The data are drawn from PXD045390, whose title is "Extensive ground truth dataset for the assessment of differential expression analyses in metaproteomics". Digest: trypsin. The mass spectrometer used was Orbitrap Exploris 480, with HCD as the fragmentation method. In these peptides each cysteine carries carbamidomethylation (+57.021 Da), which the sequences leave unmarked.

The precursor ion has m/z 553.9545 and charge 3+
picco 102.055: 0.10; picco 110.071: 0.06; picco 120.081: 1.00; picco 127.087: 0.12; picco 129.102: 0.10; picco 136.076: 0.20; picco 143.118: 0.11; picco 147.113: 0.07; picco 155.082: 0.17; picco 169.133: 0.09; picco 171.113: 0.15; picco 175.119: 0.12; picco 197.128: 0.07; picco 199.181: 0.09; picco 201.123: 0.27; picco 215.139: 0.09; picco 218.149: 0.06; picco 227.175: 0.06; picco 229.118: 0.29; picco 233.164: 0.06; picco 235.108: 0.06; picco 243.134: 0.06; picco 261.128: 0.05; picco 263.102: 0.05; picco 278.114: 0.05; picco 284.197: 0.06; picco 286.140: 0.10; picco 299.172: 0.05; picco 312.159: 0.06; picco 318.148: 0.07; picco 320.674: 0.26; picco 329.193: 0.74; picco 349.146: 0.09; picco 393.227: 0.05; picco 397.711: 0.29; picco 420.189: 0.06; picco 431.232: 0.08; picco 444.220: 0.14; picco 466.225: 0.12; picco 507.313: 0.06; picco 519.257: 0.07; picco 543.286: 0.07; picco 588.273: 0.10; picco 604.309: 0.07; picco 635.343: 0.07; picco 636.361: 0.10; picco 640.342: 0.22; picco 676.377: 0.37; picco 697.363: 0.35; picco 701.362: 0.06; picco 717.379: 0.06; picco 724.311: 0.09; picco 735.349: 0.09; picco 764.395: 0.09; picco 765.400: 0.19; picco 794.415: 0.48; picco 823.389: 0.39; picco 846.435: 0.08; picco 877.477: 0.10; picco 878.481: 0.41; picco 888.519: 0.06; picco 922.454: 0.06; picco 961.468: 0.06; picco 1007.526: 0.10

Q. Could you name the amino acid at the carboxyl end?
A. R (arginine).

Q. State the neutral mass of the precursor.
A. Computed: 1658.842 Da. Method: (m/z − 1.00728) × 3.

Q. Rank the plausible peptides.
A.
#1 VAYNALSFPGPVDPGR	99%

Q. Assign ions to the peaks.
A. imm(F) = 120.081 | internal PG-CO = 127.087 | imm(Y) = 136.076 | a2 = 143.118 | internal PG = 155.082 | internal PV-CO = 169.133 | b2 = 171.113 | y1 = 175.119 | internal PV = 197.128 | internal LS = 201.123 | internal AY = 235.108 | internal YN = 278.114 | internal NAL = 299.172 | y6-NH3++ = 312.159 | y6++ = 320.674 | y3 = 329.193 | y8++ = 397.711 | internal AYNA = 420.189 | y4 = 444.220 | b5 = 519.257 | y5 = 543.286 | y6 = 640.342 | y7 = 697.363 | b7-H2O = 701.362 | y8 = 794.415

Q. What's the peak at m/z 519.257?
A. m/z: 519.257 | Ion: b5 | Description: the first 5 residues (VAYNA), charge 1+

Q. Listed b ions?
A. b2 and b5.

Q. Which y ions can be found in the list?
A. y1, y3, y4, y5, y6, y7 and y8.

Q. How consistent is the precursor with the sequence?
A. Theoretical m/z 553.9545; mass error 0.0 ppm.